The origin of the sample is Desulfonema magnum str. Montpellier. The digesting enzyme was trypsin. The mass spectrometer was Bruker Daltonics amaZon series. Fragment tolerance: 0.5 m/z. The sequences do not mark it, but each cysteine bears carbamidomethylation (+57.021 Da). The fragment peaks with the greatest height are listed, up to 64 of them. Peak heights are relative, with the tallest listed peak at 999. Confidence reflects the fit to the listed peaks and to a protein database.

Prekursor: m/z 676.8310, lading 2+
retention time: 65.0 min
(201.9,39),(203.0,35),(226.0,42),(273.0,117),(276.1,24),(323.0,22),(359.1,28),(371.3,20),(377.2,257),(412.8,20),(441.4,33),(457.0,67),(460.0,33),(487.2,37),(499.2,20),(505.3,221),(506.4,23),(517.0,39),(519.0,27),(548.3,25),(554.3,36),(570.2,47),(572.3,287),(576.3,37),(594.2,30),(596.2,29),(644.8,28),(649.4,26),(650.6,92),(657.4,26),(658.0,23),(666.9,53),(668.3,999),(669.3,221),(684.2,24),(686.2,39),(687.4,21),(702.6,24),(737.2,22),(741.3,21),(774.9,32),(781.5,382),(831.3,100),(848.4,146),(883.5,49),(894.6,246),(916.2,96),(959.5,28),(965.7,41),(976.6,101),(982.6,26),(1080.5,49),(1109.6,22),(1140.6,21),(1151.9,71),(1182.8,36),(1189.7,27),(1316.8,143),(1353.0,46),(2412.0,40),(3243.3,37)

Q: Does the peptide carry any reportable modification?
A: No modifications to list.

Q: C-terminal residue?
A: Lysine, i.e. K.

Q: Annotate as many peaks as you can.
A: {"201.9": "b2+", "273.0": "b3+", "276.1": "y2+", "359.1": "y3-H2O+", "371.3": "b4-NH3+", "377.2": "y3+", "441.4": "b5-H2O+", "487.2": "y4-H2O+", "505.3": "y4+", "506.4": "y4+ M+1", "554.3": "b6-H2O+", "572.3": "b6+", "576.3": "y10++", "657.4": "a7+", "781.5": "y6+", "831.3": "b8-NH3+", "848.4": "b8+", "894.6": "y7+", "959.5": "b9-NH3+", "965.7": "y8+", "976.6": "b9+", "1080.5": "y9+", "1189.7": "b11-NH3+"}

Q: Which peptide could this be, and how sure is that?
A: NSADALIYQTEK (99%)